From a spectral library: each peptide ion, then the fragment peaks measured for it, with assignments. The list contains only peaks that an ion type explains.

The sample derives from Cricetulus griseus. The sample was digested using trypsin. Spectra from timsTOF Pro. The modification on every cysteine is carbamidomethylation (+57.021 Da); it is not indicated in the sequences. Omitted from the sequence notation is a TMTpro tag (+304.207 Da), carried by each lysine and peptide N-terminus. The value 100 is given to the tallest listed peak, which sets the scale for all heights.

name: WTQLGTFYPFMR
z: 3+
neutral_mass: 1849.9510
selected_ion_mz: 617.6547
mz: [120.0810,136.0750,159.0920,305.2150,306.1610,453.2220,491.2910,533.2530,550.2800,574.3290,592.3400,692.4050,702.3920,713.3420,720.3980,860.4140,961.4650,1018.4780]
RelativeIntensity: [100.0,58.4,77.8,5.7,4.8,4.1,23.8,13.9,33.5,13.9,21.0,8.2,3.7,22.0,23.7,11.3,4.3,18.3]
ann: ["imm(F)","imm(Y)","imm(W)","tag ion","y2","y3","b1","y4-NH3","y4","b2-H2O","b2","a3","b3-H2O","y5","b3","y6","y7","y8"]
Probability correct: 99%

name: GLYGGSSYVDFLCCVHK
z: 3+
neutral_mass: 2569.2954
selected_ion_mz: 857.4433
mz: [110.0720,120.0810,136.0770,451.3220,475.3170,588.3770,638.3840,687.4460,695.4050,752.4250,839.4700,847.4790,851.4310,908.4760,926.4930,1007.5020,1071.5410,1120.5830,1188.6180,1303.6490,1382.7040,2570.3030]
RelativeIntensity: [27.7,38.6,90.6,14.9,3.1,35.6,9.8,5.4,6.1,10.6,9.2,16.0,5.6,14.0,22.0,21.7,24.2,12.5,7.9,9.8,6.5,100.0]
ann: ["imm(H)","imm(F)","imm(Y)","y1","b2","y2","b3","y3","b4","b5","b6","y4","precursor-H2O^3","b7-H2O","b7","y5","b8-H2O","y6","b9","b10","y8","precursor"]
Probability correct: 99%